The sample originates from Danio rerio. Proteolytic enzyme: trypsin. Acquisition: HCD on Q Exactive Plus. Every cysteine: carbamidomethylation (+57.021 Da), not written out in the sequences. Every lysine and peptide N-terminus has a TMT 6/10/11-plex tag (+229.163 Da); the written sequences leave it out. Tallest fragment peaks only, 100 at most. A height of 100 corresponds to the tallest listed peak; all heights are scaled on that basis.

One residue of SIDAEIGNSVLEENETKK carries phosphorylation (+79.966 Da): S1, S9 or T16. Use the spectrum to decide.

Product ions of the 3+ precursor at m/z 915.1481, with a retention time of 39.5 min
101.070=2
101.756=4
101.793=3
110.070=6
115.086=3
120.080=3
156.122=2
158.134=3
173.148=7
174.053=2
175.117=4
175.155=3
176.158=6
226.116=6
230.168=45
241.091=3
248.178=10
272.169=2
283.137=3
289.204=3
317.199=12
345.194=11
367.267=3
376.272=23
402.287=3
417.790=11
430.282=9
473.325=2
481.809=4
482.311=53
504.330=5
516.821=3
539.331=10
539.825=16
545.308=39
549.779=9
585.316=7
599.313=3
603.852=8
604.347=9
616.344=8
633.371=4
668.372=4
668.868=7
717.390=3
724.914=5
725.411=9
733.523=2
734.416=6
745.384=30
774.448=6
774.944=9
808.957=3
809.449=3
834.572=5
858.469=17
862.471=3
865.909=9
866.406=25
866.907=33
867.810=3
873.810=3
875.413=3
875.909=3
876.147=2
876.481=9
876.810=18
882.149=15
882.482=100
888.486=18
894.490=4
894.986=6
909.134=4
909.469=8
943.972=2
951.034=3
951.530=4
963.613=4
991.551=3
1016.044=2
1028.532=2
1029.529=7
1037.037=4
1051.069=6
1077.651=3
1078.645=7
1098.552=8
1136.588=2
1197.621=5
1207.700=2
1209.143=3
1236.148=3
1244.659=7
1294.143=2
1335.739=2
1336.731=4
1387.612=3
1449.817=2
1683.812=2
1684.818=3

The site is S9, and the peptide is written SIDAEIGNS[Phospho]VLEENETKK. The evidence from y3^2 at 417.790, y4^2 at 482.311 and y5^2 at 539.331 fits S9 and not T16. Supporting ion data: b3 at 545.308, b5 at 745.384 and b6 at 858.469. Fit: S9, not S1.

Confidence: near certain
Peaks accounted for: y1 = 376.272, y2 = 733.523, y2^2 = 367.267, y3 = 834.572, y3^2 = 417.790, y4 = 963.613, y4^2 = 482.311, y5 = 1077.651, y5^2 = 539.331, y6^2 = 603.852, y7 = 1335.739, y7^2 = 668.372, y8^2 = 724.914, y9^2 = 774.448, b1 = 317.199, b2 = 430.282, b3 = 545.308, b4 = 616.344, b5 = 745.384, b6 = 858.469, b8 = 1029.529, y10-H3PO4^2 = 808.957, y12-H3PO4^2 = 894.490, y13-H3PO4^2 = 951.034, y15-H3PO4^2 = 1051.069, b9-H3PO4 = 1098.552, b10-H3PO4 = 1197.621, a1 = 289.204, a2 = 402.287, a5 = 717.390, prec-H3PO4^3 = 882.482, prec-H2O^3 = 909.134, prec-NH3^3 = 909.469, intact tag = 230.168, y7^2 13C = 668.868, y8^2 13C = 725.411, y9^2 13C = 774.944, y12-H3PO4^2 13C = 894.986, y13-H3PO4^2 13C = 951.530, y7 13C = 1336.731